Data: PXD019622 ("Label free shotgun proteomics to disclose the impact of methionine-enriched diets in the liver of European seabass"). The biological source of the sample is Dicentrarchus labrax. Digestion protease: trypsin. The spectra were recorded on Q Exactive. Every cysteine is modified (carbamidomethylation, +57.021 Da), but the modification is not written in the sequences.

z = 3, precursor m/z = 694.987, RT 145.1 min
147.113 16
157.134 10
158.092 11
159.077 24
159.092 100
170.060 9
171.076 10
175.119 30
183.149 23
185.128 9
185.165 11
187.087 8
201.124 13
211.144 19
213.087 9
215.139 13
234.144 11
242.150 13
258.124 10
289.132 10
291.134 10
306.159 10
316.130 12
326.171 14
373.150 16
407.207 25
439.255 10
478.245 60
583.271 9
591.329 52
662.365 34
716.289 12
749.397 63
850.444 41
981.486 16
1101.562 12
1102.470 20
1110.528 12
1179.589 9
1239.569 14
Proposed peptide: DAWEDVKEEMTSALATMR [0.99]
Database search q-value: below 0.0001
Protein match: non-specific serine/threonine protein kinase (mapkapk2a, A0A8C4DGK8)
Protein's organism: Dicentrarchus labrax
Neutral mass: 2081.939 Da
Fragment matches:
y1	175.119
y2	306.159
y3	407.207
y4	478.245
y5	591.329
y6	662.365
y7	749.397
y8	850.444
y9	981.486
y10	1110.528
y11	1239.569
b3	373.150
b6	716.289
b9	1102.470
y1-NH3	158.092
y2-NH3	289.132
a2	159.077
int(AL-CO)	157.134
int(AL)	185.128
int(AW)	258.124
int(WE)	316.130
imm(W)	159.092